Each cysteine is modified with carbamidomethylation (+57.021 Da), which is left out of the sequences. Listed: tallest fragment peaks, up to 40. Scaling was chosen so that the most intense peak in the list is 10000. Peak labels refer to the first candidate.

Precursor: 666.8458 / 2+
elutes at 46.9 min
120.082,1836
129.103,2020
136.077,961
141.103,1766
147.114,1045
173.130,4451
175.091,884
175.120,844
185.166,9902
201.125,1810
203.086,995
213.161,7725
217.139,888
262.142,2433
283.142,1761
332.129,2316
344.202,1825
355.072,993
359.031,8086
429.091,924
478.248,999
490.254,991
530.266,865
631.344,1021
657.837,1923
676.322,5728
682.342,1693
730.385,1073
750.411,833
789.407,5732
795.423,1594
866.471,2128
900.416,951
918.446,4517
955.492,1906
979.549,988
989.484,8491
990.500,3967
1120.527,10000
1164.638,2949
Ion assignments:
y1 +K: 147.114
y2 +D: 262.142
y4 +DL: 490.254
y6 +GE: 676.322
y7 +I: 789.407
y8 +E: 918.446
y9 +A: 989.484
y10 +M: 1120.527
b2 +VL: 213.161
b3 +M: 344.202
y1-H2O: 129.103
a2: 185.166
prec-H2O²⁺: 657.837
int(MA-CO): 175.091
int(MA): 203.086
int(MAE): 332.129
Sequence: VLMAEIGEDLDK, 99%
Chemical formula: C57H97N13O21S | Monoisotopic mass: 1331.6643 Da | Precursor error: +9.6 ppm | Explained intensity: 59% | Protein: CASP8 and FADD-like apoptosis regulator (CFLAR, O15519) | Neutral mass: 1331.677 Da

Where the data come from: Sample: Homo sapiens. The enzyme used for digestion was trypsin. Ions fragmented via HCD.